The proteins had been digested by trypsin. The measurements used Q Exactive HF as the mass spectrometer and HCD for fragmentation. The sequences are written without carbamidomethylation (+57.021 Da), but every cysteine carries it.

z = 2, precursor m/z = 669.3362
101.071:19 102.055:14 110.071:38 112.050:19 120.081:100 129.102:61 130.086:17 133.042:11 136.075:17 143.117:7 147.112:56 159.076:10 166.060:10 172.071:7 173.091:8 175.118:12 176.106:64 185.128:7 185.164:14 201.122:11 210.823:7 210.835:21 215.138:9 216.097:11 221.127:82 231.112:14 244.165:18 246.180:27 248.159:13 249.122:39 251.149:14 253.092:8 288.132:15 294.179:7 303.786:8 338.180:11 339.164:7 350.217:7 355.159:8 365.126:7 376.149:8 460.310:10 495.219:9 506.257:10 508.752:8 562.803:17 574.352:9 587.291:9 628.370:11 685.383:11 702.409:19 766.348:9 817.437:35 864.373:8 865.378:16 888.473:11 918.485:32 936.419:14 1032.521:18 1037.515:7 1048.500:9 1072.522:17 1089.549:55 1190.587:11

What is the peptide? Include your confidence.
1. FTGNTDQNTIVK (firm)

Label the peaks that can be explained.
| m/z | ion |
|---|---|
| 101.071 | imm(Q) |
| 120.081 | imm(F) |
| 129.102 | y1-H2O |
| 130.086 | y1-NH3 |
| 147.112 | y1 |
| 159.076 | int. TG |
| 172.071 | int. GN |
| 215.138 | int. TI |
| 216.097 | int. NT |
| 221.127 | a2 |
| 231.112 | b2-H2O |
| 246.180 | y2 |
| 249.122 | b2 |
| 288.132 | b3-H2O |
| 460.310 | y4 |
| 574.352 | y5 |
| 587.291 | y11-NH3^2 |
| 685.383 | y6-NH3 |
| 702.409 | y6 |
| 817.437 | y7 |
| 918.485 | y8 |
| 1032.521 | y9 |
| 1072.522 | y10-NH3 |
| 1089.549 | y10 |
| 1190.587 | y11 |

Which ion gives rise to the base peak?
The identity of the m/z 120.081 peak is imm(F): the immonium ion of phenylalanine.

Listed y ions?
y1, y2, y4, y5, y6, y7, y8, y9, y10 and y11.

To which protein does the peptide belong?
Uncharacterized protein LOC116286842 (LOC116286842, A0A6P8GYK1, Actinia tenebrosa), residues 135 to 146.

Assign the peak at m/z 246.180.
m/z 246.180 is y2: the last 2 residues (VK), charge 1+.